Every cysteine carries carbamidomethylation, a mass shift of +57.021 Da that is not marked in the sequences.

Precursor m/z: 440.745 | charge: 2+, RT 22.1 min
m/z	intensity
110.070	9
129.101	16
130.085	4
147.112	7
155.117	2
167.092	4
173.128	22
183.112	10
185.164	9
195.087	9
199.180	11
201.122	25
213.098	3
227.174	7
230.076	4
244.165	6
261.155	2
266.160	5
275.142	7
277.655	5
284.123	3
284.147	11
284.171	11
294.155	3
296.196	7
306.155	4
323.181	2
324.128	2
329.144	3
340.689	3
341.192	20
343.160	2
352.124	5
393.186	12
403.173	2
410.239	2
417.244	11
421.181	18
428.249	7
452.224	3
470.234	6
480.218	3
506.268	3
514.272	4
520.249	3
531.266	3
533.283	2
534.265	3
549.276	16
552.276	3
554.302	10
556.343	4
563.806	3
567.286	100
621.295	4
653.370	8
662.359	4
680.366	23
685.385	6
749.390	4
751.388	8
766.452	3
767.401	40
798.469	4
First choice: ISLPEGHK
Probability: 0.99
Elemental formula: C39H65N11O12; Calculated mass: 879.4814 Da; Protein: Candidate beta-D-glycosidase/alpha-L-glycosidase Glycoside hydrolase family 43 (Fjoh_4087, A5FCH5); Order taken from the database: none
Annotation:
  147.112 y1
  284.171 y2
  341.192 y3
  470.234 y4
  567.286 y5
  284.147 y5²⁺
  680.366 y6
  340.689 y6²⁺
  767.401 y7
  201.122 b2
  129.101 y1-H2O
  130.085 y1-NH3
  266.160 y2-H2O
  323.181 y3-H2O
  452.224 y4-H2O
  549.276 y5-H2O
  275.142 y5-H2O²⁺
  662.359 y6-H2O
  749.390 y7-H2O
  183.112 b2-H2O
  296.196 b3-H2O
  173.128 a2
  167.092 GH-CO internal
  195.087 GH internal
  284.123 PEG internal
  324.128 EGH internal
  421.181 PEGH internal
  110.070 Imm-H
Another precursor seems to contribute: ILVHGVGGK [z=2] - b2 227.174, y3 261.155, y5 417.244, y6 554.302, y7 653.370, y8 766.452

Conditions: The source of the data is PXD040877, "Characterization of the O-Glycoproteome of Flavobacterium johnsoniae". Taxonomy: Flavobacterium johnsoniae UW101. The sample: strain: UW101; material: soluble fraction; extract: SDS-PAGE gel bands, trypsin digest. Protein digestion was performed with trypsin. For these measurements the instrument was Orbitrap Fusion Lumos.